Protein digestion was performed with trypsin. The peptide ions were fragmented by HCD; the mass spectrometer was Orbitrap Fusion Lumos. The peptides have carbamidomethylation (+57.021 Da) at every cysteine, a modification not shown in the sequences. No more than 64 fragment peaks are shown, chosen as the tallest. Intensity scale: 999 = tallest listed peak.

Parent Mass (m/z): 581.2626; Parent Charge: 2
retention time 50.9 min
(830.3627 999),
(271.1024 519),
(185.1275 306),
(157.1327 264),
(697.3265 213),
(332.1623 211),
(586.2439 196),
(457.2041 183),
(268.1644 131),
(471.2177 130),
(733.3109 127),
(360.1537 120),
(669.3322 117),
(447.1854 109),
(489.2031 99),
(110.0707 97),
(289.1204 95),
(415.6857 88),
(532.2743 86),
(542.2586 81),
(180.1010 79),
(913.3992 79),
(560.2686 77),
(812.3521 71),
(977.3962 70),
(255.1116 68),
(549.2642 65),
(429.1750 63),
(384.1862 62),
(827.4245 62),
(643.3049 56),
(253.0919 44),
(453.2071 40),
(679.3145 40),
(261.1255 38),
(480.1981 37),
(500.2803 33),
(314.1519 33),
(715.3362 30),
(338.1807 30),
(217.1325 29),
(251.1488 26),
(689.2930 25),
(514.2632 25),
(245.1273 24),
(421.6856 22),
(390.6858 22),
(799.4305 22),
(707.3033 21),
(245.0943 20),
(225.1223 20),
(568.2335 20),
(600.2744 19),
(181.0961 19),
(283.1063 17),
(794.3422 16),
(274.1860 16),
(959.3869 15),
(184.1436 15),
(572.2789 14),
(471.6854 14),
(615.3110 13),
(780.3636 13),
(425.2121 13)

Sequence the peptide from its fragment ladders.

Converting the precursor at m/z 581.2626 (2+) to neutral mass gives 1160.511 Da.

y ions: C-terminus first, starting mass water plus a proton (19.018):
y2 271.1024: +252.0846 = a mass that would fit D + H
y3 384.1862: +113.0838 = L/I
y4 471.2177: +87.0315 = S
y5 586.2439: +115.0262 = D
y6 733.3109: +147.0670 = F
y7 830.3627: +97.0518 = P
y8 977.3962: +147.0335 = M(+15.99)
Going from the last y ion to the whole peptide (MH+): 184.12 = a mass that would fit A + L/I

b ions, from the N-terminus, starting at a proton (1.007):
b2 185.1275: +184.1202 = a mass that would fit A + L/I
b3 332.1623: +147.0348 = M(+15.99)

Result: <gap 184.1202>M(+15.99)PFDSL<gap 252.0846>, incomplete where a mass is shown. Leu and Ile weigh the same, so both are written L.

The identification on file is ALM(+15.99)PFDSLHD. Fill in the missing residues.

184.1202 = AL (calculated 184.121)
252.0846 = HD (calculated 252.086)
Calculated mass 1160.517 Da; observed 1160.511 Da.

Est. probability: 99%
Matched peaks:
110.0707,imm H
157.1327,a2
185.1275,b2
217.1325,internal-PF-CO
245.0943,internal-M(+15.99)P
245.1273,internal-PF
251.1488,internal-LH
253.0919,y2-H2O
261.1255,internal-LM(+15.99)
268.1644,b3-CH4SO
271.1024,y2
314.1519,b3-H2O
332.1623,b3
338.1807,internal-SLH
360.1537,internal-PFD
384.1862,y3
415.6857,y7²⁺
447.1854,internal-PFDS
453.2071,y4-H2O
457.2041,y8-CH4SO²⁺
471.2177,y4
480.1981,y8-H2O²⁺
489.2031,y8²⁺
549.2642,precursor-CH4SO²⁺
560.2686,internal-PFDSL
568.2335,y5-H2O
586.2439,y5
697.3265,internal-PFDSLH
733.3109,y6
812.3521,y7-H2O
827.4245,b8-CH4SO
830.3627,y7
913.3992,y8-CH4SO
959.3869,y8-H2O
977.3962,y8